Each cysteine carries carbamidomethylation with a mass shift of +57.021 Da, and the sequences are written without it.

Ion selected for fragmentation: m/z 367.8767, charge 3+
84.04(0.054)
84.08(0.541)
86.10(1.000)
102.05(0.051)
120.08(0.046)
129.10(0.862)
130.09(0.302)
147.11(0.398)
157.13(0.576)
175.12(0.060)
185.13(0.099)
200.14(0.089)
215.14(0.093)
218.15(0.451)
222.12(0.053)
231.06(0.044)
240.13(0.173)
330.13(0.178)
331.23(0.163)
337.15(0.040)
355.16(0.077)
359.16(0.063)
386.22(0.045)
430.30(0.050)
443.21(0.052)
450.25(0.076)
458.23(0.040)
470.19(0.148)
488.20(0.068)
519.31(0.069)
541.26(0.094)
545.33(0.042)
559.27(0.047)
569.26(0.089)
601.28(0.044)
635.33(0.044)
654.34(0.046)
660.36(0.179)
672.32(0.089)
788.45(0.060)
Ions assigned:
ion	m/z
E-H2O immonium	84.04
K-NH3 immonium	84.08
L/I immonium	86.10
E immonium	102.05
y1-H2O	129.10
y1-NH3	130.09
y1	147.11
a2	157.13
b2	185.13
y2-H2O	200.14
y2	218.15
int. DD	231.06
int. DDV	330.13
y3	331.23
int. KDD	359.16
y7-NH3²⁺	386.22
y4	430.30
int. DDVI	443.21
y8-H2O²⁺	450.25
int. KDDV	458.23
int. EKDD	488.20
y5	545.33
y6	660.36
b6	672.32
y7	788.45
Candidate sequences:
1. ALEKDDVIAK, probability 0.99
Molecular formula: C48H84N12O17
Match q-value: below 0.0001
Protein's organism: Toxoplasma gondii
Measured neutral mass: 1100.608 Da
Order taken from the database: A1-L2

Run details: Sample organism: Toxoplasma gondii ME49. The sample: strain: ME49; extract: in-gel tryptic digest. The peptides come from proteins digested with trypsin. Tandem mass spectra were obtained on Orbitrap Eclipse.